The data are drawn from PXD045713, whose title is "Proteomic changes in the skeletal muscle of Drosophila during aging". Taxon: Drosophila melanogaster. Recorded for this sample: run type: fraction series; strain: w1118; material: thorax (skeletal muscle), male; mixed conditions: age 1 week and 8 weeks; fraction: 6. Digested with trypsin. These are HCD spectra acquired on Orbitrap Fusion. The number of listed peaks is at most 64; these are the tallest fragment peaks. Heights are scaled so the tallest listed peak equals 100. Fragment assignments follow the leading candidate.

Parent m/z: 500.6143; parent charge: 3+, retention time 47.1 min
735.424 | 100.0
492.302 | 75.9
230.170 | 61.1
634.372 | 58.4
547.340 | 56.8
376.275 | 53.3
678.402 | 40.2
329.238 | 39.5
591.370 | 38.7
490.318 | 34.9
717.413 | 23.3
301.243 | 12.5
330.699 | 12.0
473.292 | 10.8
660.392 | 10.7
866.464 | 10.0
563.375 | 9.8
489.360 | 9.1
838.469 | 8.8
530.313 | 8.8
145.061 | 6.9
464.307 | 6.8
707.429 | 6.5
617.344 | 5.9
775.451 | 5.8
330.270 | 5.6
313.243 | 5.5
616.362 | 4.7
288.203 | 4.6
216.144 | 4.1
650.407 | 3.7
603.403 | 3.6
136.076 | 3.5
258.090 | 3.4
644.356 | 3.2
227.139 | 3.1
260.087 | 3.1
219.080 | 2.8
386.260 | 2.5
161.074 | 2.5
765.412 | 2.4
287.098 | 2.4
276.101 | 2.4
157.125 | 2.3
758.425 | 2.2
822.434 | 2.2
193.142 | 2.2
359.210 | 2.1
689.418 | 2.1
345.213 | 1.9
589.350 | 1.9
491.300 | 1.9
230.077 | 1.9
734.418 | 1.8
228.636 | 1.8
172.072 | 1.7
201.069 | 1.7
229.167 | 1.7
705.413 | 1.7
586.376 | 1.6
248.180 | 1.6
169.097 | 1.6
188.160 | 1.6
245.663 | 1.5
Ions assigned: 376.28 is y1+ +K(tmt), 490.32 is y2+ +N, 245.66 is y2++, 547.34 is y3+ +G, 634.37 is y4+ +S, 765.41 is y5+ +M, 822.43 is y6+ +G, 329.24 is b1+ +(tmt)-V, 492.30 is b2+ +Y, 591.37 is b3+ +V, 678.40 is b4+ +S, 735.42 is b5+ +G, 866.46 is b6+ +M, 473.29 is y2-NH3+, 530.31 is y3-NH3+, 616.36 is y4-H2O+, 617.34 is y4-NH3+, 660.39 is b4-H2O+, 717.41 is b5-H2O+, 301.24 is a1+, 464.31 is a2+, 563.38 is a3+, 650.41 is a4+, 707.43 is a5+, 838.47 is a6+, 145.06 is int SG, 172.07 is int GN, 201.07 is int MS-H2O, 219.08 is int MS, 258.09 is int SGM-H2O, 276.10 is int SGM, 136.08 is imm. Y, 230.17 is tag ion
Call: (tmt)-VYVSGMSGNK(tmt) [near certain]
Modifications: a TMT 6/10/11-plex tag on the N-terminus and a TMT 6/10/11-plex tag on K10
Elemental formula: C60[13C]8H112N14[15N]2O19S
Calculated mass: 1498.8219 Da
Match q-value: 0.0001
Organism: Drosophila melanogaster
Order taken from the database: none